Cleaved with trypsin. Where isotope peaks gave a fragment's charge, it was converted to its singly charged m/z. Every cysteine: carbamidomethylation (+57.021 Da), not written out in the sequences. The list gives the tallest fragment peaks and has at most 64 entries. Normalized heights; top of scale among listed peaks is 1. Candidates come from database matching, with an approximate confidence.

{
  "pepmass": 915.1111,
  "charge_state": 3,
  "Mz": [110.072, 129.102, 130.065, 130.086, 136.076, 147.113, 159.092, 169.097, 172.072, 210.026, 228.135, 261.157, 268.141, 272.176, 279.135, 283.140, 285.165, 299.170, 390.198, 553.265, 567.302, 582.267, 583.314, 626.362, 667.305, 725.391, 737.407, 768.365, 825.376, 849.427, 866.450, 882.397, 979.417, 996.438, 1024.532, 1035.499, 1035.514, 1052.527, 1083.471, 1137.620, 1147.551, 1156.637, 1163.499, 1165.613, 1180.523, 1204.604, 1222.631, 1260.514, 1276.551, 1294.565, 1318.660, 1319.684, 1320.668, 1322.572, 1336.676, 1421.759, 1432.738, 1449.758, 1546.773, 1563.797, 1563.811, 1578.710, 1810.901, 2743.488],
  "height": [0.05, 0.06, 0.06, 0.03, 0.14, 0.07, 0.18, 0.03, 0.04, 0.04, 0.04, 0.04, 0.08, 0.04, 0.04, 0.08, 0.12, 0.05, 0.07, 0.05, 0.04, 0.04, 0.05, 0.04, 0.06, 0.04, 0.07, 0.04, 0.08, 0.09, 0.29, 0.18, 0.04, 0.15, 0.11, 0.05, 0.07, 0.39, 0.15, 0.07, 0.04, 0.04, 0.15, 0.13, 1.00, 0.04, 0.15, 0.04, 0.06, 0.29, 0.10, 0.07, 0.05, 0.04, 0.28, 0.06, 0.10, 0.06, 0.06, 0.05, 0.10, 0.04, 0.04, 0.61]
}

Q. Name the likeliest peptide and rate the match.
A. {"QRPGQGLEWIGNINPSNGGTNYNEK": "99%"}

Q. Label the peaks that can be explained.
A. 129.102 is y1-H2O, 130.086 is y1-NH3, 136.076 is imm. Y, 147.113 is y1, 159.092 is imm. W, 172.072 is int GN, 228.135 is int NI, 268.141 is b2-NH3, 283.140 is int PGQ, 285.165 is b2, 299.170 is int QGL, 390.198 is y3, 553.265 is y4, 567.302 is b5, 583.314 is b10²⁺, 667.305 is y5, 725.391 is b13²⁺, 737.407 is b7, 825.376 is y7, 849.427 is b8-NH3, 866.450 is b8, 882.397 is y8, 979.417 is y9-NH3, 996.438 is y9, 1024.532 is a9, 1035.499 is b9-NH3, 1052.527 is b9, 1083.471 is y10, 1137.620 is a10, 1163.499 is y11-NH3, 1165.613 is b10, 1180.523 is y11, 1222.631 is b11, 1276.551 is y12-H2O, 1294.565 is y12, 1318.660 is b12-H2O, 1336.676 is b12, 1421.759 is a13, 1432.738 is b13-NH3, 1449.758 is b13, 1546.773 is b14-NH3, 1563.797 is b14, 1578.710 is y15

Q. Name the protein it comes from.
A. V23-D-J-C mu protein (Ighv1-53, Q924Q1), residues 39 to 63 (other genes whose proteins hold it: 9).